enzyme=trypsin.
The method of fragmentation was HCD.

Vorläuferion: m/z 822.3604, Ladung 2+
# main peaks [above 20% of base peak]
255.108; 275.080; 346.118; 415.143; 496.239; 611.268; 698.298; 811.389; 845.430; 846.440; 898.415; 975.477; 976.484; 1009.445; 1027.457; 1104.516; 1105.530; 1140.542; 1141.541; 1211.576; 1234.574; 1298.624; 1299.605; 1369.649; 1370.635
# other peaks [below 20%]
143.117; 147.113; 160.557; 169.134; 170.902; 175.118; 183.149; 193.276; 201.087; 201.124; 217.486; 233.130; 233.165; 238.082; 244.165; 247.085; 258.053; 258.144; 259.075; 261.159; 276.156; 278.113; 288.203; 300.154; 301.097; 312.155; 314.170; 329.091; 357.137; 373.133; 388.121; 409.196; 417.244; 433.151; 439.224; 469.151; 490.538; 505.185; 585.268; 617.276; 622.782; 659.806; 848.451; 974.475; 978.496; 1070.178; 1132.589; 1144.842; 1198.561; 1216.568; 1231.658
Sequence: NC[Carbamidomethyl]ASALESISN[Deamidated]GYEK - fairly confident
Formula: C67H106N18O28S; Calculated monoisotopic mass: 1642.7145 Da; Error: -5.0 ppm; Explained intensity: 55%; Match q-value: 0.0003
Peak labels:
m/z 147.113: y1
m/z 201.124: int SI
m/z 247.085: a2
m/z 258.053: b2-NH3
m/z 258.144: y2-H2O
m/z 275.080: b2
m/z 276.156: y2
m/z 314.170: int ALE
m/z 329.091: b3-NH3
m/z 346.118: b3
m/z 415.143: b4-H2O
m/z 433.151: b4
m/z 439.224: y3
m/z 496.239: y4
m/z 611.268: y5
m/z 617.276: b6
m/z 698.298: y6
m/z 811.389: y7
m/z 898.415: y8
m/z 1009.445: y9-H2O
m/z 1027.457: y9
m/z 1140.542: y10
m/z 1141.541: y10 iso1
m/z 1211.576: y11
m/z 1298.624: y12
m/z 1369.649: y13